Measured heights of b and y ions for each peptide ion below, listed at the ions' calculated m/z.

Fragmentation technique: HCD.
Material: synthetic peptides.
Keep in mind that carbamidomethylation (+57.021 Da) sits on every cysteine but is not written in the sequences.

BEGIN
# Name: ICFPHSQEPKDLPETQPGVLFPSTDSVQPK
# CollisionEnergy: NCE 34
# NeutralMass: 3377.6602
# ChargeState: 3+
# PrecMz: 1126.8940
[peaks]
peak(147.113, 70) (y1)
peak(244.166, 460) (y2)
peak(274.122, 380) (b2)
peak(337.179, 40) (y6++)
peak(372.224, 140) (y3)
peak(421.190, 110) (b3)
peak(471.293, 40) (y4)
peak(479.746, 30) (y9++)
peak(558.325, 230) (y5)
peak(655.302, 130) (b5)
peak(670.309, 50) (b11++)
peak(673.352, 70) (y6)
peak(726.851, 60) (b12++)
peak(736.393, 50) (y14++)
peak(742.334, 100) (b6)
peak(774.399, 50) (y7)
peak(861.431, 60) (y8)
peak(870.393, 90) (b7)
peak(890.422, 60) (b15++)
peak(954.451, 80) (b16++)
peak(958.484, 999) (y9)
peak(999.435, 400) (b8)
peak(1081.023, 40) (b19++)
peak(1105.552, 380) (y10)
peak(1211.099, 30) (b21++)
peak(1218.636, 280) (y11)
peak(1317.705, 30) (y12)
peak(1339.610, 160) (b11)
peak(1374.726, 60) (y13)
peak(1452.694, 160) (b12)
peak(1454.695, 80) (b26++)
peak(1471.779, 450) (y14)
peak(1907.896, 40) (b16)
END

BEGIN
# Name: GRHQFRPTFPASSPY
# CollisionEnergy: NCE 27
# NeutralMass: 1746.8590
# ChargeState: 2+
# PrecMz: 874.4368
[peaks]
peak(214.130, 350) (b2)
peak(279.134, 999) (y2)
peak(351.189, 80) (b3)
peak(366.166, 220) (y3)
peak(564.297, 90) (b9++)
peak(621.288, 410) (y6)
peak(626.316, 60) (b5)
peak(648.341, 100) (b11++)
peak(691.857, 130) (b12++)
peak(735.373, 470) (b13++)
peak(767.875, 160) (y13++)
peak(768.356, 180) (y7)
peak(782.417, 280) (b6)
peak(783.900, 150) (b14++)
peak(966.457, 250) (y9)
peak(1127.586, 120) (b9)
peak(1534.744, 270) (y13)
END

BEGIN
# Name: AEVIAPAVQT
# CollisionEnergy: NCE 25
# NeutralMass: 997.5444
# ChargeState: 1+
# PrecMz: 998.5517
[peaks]
peak(201.087, 10) (b2)
peak(248.124, 50) (y2)
peak(300.155, 80) (b3)
peak(347.193, 30) (y3)
peak(413.239, 100) (b4)
peak(484.277, 190) (b5)
peak(515.282, 999) (y5)
peak(581.329, 30) (b6)
peak(586.320, 260) (y6)
peak(652.366, 100) (b7)
peak(699.404, 30) (y7)
peak(751.435, 210) (b8)
peak(879.493, 70) (b9)
END

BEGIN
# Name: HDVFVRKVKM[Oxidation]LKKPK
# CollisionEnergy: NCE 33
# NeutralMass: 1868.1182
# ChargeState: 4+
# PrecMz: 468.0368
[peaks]
peak(147.113, 333) (y1)
peak(244.166, 999) (y2)
peak(253.093, 866) (b2)
peak(352.162, 200) (b3)
peak(370.557, 599) (b9+++)
peak(372.261, 266) (y3)
peak(377.703, 133) (b6++)
peak(380.741, 133) (y6++)
peak(419.569, 266) (b10+++)
peak(441.751, 133) (b7++)
peak(457.264, 200) (b11+++)
peak(491.285, 200) (b8++)
peak(499.230, 133) (b4)
peak(499.962, 266) (b12+++)
peak(539.685, 333) (y13+++)
peak(542.661, 666) (b13+++)
peak(555.333, 466) (b9++)
peak(575.012, 200) (b14+++)
peak(578.027, 866) (y14+++)
peak(613.440, 200) (y5)
peak(628.850, 67) (b10++)
peak(685.392, 67) (b11++)
peak(749.440, 133) (b12++)
peak(759.489, 133) (y12++)
peak(760.475, 67) (y6)
END

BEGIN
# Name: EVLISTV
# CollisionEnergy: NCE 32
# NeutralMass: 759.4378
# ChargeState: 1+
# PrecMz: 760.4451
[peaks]
peak(118.086, 10) (y1)
peak(219.134, 110) (y2)
peak(229.118, 859) (b2)
peak(306.166, 80) (y3)
peak(342.202, 999) (b3)
peak(419.250, 20) (y4)
peak(455.286, 100) (b4)
peak(532.334, 20) (y5)
peak(542.318, 30) (b5)
END